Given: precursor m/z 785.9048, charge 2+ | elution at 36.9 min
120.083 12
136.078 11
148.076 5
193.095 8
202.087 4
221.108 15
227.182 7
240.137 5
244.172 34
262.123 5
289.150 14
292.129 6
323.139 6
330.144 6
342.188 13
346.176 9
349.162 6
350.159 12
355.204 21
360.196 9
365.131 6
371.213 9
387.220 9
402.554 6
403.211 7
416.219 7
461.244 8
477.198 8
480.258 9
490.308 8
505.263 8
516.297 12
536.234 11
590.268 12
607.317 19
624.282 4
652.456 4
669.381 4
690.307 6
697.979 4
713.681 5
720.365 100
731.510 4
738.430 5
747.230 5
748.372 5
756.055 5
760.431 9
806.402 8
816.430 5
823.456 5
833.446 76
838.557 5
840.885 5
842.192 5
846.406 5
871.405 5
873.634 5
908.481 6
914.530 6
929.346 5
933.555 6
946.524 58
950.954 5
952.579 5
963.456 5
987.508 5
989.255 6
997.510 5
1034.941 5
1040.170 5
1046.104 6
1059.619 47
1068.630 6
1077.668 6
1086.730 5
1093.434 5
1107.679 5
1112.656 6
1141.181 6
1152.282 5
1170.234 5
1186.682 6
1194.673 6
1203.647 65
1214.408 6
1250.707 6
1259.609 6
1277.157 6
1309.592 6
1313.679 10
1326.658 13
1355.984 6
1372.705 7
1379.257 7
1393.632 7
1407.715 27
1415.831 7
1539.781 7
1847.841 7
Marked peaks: 244.17 y2, 720.37 y6, 833.45 y7, 946.52 y8, 1059.62 y9, 1203.65 y11, 355.20 y3-H2O, 816.43 y7-NH3, 350.16 b3-H2O, 193.10 a2, 262.12 internal GFG, 292.13 internal FGS, 461.24 internal IFGE(me), 120.08 Imm-F, 136.08 Imm-Y
Putative IDs:
1. YGFGSLLIFGE(me)EPK (outside chance)
2. YGFGSLLIFGEE(me)PK (outside chance)
The doubt is over which residue is modified.
Precursor neutral mass: 1569.795 Da

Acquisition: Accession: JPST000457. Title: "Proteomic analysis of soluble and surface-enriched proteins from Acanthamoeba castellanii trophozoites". Experimental condition: organism: Acanthamoeba castellanii; material: trophozoite cells; method: SDS-PAGE gel bands, nanoESI LC-MS/MS. Digestion: trypsin.